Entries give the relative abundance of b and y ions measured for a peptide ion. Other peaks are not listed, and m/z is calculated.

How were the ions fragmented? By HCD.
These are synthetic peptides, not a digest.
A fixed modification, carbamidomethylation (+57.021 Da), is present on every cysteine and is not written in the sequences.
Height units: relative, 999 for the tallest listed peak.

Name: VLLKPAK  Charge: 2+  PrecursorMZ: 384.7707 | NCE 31
(147.113 495) "y1"
(213.160 171) "b2"
(218.150 59) "y2"
(315.203 999) "y3"
(335.237 89) "y6++"
(443.298 173) "y4"
(556.382 440) "y5"
(669.466 247) "y6"

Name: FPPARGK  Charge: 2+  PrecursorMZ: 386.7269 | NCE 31
(147.113 142) "y1"
(245.128 126) "b2"
(264.666 75) "y5++"
(313.193 671) "y6++"
(431.272 124) "y4"
(528.325 999) "y5"
(625.378 101) "y6"

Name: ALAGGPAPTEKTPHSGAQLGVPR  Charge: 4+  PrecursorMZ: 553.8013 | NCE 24
(185.128 132) "b2"
(256.166 30) "b3"
(272.172 7) "y2"
(428.262 21) "y4"
(541.346 8) "y5"
(558.969 24) "y16+++"
(614.999 61) "y18+++"
(634.006 78) "y19+++"
(653.013 301) "y20+++"
(676.692 999) "y21+++"
(714.387 8) "y22+++"
(797.463 7) "y8"
(836.426 9) "b18++"
(837.950 90) "y16++"
(884.495 10) "y9"

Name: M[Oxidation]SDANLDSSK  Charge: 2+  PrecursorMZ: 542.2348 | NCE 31
(147.113 459) "y1"
(234.145 106) "y2"
(235.075 418) "b2"
(321.177 423) "y3"
(350.102 285) "b3"
(436.204 636) "y4"
(549.288 506) "y5"
(663.331 973) "y6"
(734.368 941) "y7"
(849.395 999) "y8"
(936.427 552) "y9"

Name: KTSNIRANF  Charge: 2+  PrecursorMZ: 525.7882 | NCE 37
(166.086 49) "y1"
(230.150 32) "b2"
(280.129 11) "y2"
(317.182 7) "b3"
(350.709 4) "b6++"
(351.166 7) "y3"
(431.225 5) "b4"
(443.249 40) "b8++"
(507.267 76) "y4"
(544.309 15) "b5"
(620.352 101) "y5"
(734.394 148) "y6"
(771.447 4) "b7"
(821.426 693) "y7"
(885.490 12) "b8"
(922.474 999) "y8"

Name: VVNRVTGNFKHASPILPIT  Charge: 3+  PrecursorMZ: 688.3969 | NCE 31
(120.066 130) "y1"
(199.144 25) "b2"
(233.150 66) "y2"
(313.187 17) "b3"
(330.202 539) "y3"
(443.286 51) "y4"
(469.288 16) "b4"
(558.320 14) "b10++"
(626.849 27) "b11++"
(662.368 54) "b12++"
(669.404 32) "b6"
(697.893 31) "y13++"
(705.884 180) "b13++"
(754.410 102) "b14++"
(797.951 27) "y15++"
(810.952 345) "b15++"
(840.469 34) "b8"
(867.494 999) "b16++"
(972.562 35) "b18++"
(987.537 42) "b9"
(1115.632 33) "b10"

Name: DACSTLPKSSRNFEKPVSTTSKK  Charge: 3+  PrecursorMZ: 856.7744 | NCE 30
(147.113 76) "y1"
(187.071 88) "b2"
(275.208 50) "y2"
(347.102 231) "b3"
(362.240 39) "y3"
(424.248 16) "y8++"
(434.134 29) "b4"
(463.287 31) "y4"
(535.182 42) "b5"
(564.335 27) "y5"
(648.266 26) "b6"
(651.367 51) "y6"
(797.370 35) "b14++"
(804.939 36) "y14++"
(847.488 200) "y8"
(848.455 134) "y15++"
(861.417 117) "b15++"
(912.502 40) "y16++"
(959.478 31) "b17++"
(961.029 999) "y17++"
(975.583 60) "y9"
(1017.571 195) "y18++"
(1053.518 15) "b19++"
(1068.095 162) "y19++"
(1104.042 20) "b20++"
(1111.611 265) "y20++"
(1147.558 36) "b21++"
(1191.626 54) "y21++"
(1211.605 29) "b22++"

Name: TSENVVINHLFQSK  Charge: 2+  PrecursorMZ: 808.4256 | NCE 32
(147.113 123) "y1"
(189.087 371) "b2"
(234.145 508) "y2"
(318.130 166) "b3"
(362.203 202) "y3"
(432.173 624) "b4"
(437.233 21) "y7++"
(493.775 23) "y8++"
(497.751 11) "b9++"
(509.272 583) "y4"
(531.241 630) "b5"
(543.309 105) "y9++"
(592.843 61) "y10++"
(622.356 337) "y5"
(630.309 167) "b6"
(649.864 101) "y11++"
(714.386 97) "y12++"
(743.393 49) "b7"
(757.902 54) "y13++"
(759.415 355) "y6"
(857.436 73) "b8"
(873.458 620) "y7"
(986.542 815) "y8"
(994.495 101) "b9"
(1085.610 999) "y9"
(1107.579 89) "b10"
(1184.679 175) "y10"
(1254.648 71) "b11"
(1298.722 144) "y11"
(1382.706 50) "b12"
(1427.764 40) "y12"
(1469.738 15) "b13"